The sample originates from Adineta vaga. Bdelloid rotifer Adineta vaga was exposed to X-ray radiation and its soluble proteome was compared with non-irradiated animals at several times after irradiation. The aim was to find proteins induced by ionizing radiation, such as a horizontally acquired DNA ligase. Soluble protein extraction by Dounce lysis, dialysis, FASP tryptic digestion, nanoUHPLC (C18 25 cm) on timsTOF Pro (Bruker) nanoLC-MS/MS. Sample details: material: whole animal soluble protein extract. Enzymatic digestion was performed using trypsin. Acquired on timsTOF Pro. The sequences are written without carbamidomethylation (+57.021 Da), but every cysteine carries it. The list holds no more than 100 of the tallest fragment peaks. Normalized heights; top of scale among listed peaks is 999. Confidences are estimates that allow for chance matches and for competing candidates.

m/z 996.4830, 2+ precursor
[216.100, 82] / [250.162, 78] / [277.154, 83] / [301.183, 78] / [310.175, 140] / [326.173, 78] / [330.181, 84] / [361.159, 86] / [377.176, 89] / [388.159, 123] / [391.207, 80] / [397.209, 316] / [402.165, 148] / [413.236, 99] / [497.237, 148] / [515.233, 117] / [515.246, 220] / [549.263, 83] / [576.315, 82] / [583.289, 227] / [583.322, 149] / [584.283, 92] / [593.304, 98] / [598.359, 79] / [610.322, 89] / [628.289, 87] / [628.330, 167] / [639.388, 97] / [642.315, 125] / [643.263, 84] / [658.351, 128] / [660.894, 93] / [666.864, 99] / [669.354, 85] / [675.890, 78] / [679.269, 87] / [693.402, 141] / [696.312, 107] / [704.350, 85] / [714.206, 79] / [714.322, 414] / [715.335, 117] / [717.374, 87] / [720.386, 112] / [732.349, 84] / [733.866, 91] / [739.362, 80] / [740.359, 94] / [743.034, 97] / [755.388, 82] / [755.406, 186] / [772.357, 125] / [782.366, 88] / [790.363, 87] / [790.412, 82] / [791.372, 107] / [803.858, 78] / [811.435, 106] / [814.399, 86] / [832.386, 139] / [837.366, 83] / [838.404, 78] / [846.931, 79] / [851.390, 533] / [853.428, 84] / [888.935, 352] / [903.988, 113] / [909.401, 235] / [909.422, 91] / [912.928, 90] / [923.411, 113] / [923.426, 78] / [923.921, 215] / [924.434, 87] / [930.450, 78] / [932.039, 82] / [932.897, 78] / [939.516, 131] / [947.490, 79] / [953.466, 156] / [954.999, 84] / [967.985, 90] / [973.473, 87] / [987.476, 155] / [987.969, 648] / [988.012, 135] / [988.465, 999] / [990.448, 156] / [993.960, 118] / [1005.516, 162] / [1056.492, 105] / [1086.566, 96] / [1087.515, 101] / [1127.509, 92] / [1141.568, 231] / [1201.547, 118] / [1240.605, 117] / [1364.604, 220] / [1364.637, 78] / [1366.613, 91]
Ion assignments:
216.100 → b2
277.154 → internal LY
301.183 → a3
310.175 → y2
397.209 → y3
497.237 → b5-18
515.246 → b5
583.289 → y4
610.322 → b6-18
628.330 → b6
696.312 → y5-18
714.322 → y5
739.362 → y11^2
832.386 → y13^2
851.390 → y6
888.935 → y14^2
923.426 → b15^2
987.476 → parent-18^2
987.969 → parent-17^2
988.465 → y7
1087.515 → y8
1141.568 → b10
1201.547 → y9
1364.637 → y10
What it could be:
#1 SQIGELYNVHHMWSYK | firm, 99%
Modifications: none
Precursor error: +7.8 ppm
Stretches of unproven order: S1-Q2, G4-E5